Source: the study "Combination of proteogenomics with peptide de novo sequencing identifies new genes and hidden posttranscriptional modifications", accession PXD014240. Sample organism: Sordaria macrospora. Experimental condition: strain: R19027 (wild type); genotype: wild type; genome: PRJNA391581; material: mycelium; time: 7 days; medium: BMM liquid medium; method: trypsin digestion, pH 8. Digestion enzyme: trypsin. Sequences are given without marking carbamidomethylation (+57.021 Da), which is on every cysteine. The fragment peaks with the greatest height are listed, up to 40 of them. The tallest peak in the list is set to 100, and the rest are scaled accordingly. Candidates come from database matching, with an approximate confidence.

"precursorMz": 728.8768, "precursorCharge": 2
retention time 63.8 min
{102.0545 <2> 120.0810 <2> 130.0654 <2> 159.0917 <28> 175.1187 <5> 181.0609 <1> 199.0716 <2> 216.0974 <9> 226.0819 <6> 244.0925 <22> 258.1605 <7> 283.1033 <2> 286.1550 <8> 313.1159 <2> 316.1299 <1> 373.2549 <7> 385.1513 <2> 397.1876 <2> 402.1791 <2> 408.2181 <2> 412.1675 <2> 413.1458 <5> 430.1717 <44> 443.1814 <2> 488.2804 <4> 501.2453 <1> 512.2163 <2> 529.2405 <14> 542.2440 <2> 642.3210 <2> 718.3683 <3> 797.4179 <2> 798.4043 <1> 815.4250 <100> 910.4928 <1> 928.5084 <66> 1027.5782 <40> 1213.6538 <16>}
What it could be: {"NEWVLPTEDVVR": 0.99}
Matched intensity: 95%
Protein match: Calpain catalytic domain-containing protein (SMACR_03222, A0A8S9A740)
Residues: 617-628
Species: Sordaria macrospora
Measured neutral mass: 1455.739 Da
Order taken from the database: N1-E2, T7-E8
Ion assignments: 102.0545 is E immonium, 159.0917 is W immonium, 175.1187 is y1+, 216.0974 is a2+, 226.0819 is b2-H2O+, 244.0925 is b2+, 258.1605 is WV-CO internal, 286.1550 is WV internal, 316.1299 is EW internal, 373.2549 is y3+, 402.1791 is a3+, 408.2181 is y7++, 413.1458 is b3-NH3+, 430.1717 is b3+, 488.2804 is y4+, 501.2453 is a4+, 512.2163 is b4-NH3+, 529.2405 is b4+, 542.2440 is PTEDV internal, 642.3210 is b5+, 718.3683 is y6+, 797.4179 is y7-H2O+, 798.4043 is y7-NH3+, 815.4250 is y7+, 910.4928 is y8-H2O+, 928.5084 is y8+, 1027.5782 is y9+, 1213.6538 is y10+